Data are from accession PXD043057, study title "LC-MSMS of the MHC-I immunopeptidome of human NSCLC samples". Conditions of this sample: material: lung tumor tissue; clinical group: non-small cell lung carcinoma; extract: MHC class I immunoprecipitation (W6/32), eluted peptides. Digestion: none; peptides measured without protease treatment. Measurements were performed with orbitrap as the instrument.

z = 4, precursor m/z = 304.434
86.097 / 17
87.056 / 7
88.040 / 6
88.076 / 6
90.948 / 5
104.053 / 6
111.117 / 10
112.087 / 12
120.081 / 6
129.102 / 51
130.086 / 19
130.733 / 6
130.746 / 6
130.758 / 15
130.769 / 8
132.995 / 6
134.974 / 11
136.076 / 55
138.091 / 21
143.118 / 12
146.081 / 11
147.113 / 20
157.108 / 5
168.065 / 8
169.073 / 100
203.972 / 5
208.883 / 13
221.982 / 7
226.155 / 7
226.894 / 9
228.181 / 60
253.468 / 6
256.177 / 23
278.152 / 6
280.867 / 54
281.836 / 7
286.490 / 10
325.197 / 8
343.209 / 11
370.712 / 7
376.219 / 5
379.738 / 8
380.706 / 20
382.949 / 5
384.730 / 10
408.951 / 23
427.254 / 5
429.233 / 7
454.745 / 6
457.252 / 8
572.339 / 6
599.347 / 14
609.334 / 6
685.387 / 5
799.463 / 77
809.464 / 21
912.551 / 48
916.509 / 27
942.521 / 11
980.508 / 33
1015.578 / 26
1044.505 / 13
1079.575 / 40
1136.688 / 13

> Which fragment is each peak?
a2 = 228.18 | y1-18 = 129.10 | b2 = 256.18 | y1 = 147.11 | y1-17 = 130.09 | immonium R-17 = 112.09 | y8-17 = 942.52 | b3 = 343.21 | b3-18 = 325.20 | y6(2+) = 379.74 | b4 = 457.25 | immonium N = 87.06 | y2 = 278.15 | b2-17(2+) = 120.08 | immonium M = 104.05

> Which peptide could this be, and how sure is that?
1. RVSNVRPKMK: 99%

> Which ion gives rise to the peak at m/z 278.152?
It is y2 at m/z 278.152: the last 2 residues (MK), charge 1+.

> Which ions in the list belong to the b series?
b2, b3 and b4.